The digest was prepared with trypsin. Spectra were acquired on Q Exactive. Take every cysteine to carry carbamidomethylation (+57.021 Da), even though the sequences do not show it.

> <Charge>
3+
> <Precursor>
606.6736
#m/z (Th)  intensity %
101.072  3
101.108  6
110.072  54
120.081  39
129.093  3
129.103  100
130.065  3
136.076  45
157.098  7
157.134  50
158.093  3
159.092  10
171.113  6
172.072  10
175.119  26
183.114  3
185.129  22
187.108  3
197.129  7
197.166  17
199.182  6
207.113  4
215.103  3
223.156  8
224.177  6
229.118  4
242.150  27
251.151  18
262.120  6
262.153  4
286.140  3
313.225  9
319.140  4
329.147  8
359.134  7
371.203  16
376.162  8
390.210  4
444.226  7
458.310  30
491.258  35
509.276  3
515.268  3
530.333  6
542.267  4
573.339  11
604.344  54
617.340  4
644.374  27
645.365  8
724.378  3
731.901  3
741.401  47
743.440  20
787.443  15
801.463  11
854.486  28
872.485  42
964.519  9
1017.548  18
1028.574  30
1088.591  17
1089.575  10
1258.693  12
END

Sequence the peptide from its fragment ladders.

The precursor has m/z 606.6736 and charge 3+, which gives a neutral mass of 1816.999 Da.

For the y series, read from the C-terminus and start from water plus a proton (19.018):
y1 175.119: +156.101 = R
y2 262.153: +87.034 = S
y3 390.210: +128.057 = Q
y4 491.258: +101.048 = T
y5 604.344: +113.086 = L/I
y6 741.401: +137.057 = H
y7 854.486: +113.085 = L/I
y8 1017.548: +163.062 = Y
y9 1088.591: +71.043 = A
y11 1258.693: +170.102 = a mass that would fit A + V, or G + L/I
Between the last y ion and the whole peptide (MH+): 559.31 = an unread stretch

We read the b series from the N-terminus, starting from a proton (1.007):
b(n) 617.340: +616.333 = an unread stretch
b(n) 801.463: +184.123 = a mass that would fit A + L/I
b(n) 964.519: +163.056 = Y

From b 617.340, y 1258.693 and the neutral mass: 57.02 = G
From b 617.340, y 1088.591 and the neutral mass: 113.08 = L/I

Combined: <gap 559.31>GLAYLHLTQSR. These steps give only the mass of each gap. Leu and Ile weigh the same, so both are written L.

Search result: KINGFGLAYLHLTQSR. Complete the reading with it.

559.31: KINGF, 559.312 by calculation
Calculated mass 1816.995 Da; observed 1816.999 Da.

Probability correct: 99%
Marked peaks: {"H immonium": 110.072, "y5": 604.344, "int LA-CO": 157.134, "y6": 741.401, "Y immonium": 136.076, "F immonium": 120.081, "y4": 491.258, "y7": 854.486, "int GLA": 242.150, "y1": 175.119, "int LA": 185.129, "int LH": 251.151, "y8": 1017.548, "y9": 1088.591, "y6^2": 371.203, "y11": 1258.693, "b8": 801.463, "int NG": 172.072, "b9": 964.519, "int NGFG": 376.162, "int LH-CO": 223.156, "a1": 101.108, "b2-H2O": 224.177, "int GL": 171.113, "int GFG": 262.120, "int NGF": 319.140, "y3": 390.210, "b6": 617.340, "y2": 262.153, "y8^2": 509.276, "y6-NH3": 724.378, "y13^2": 731.901, "y1-NH3": 158.093, "Q immonium": 101.072}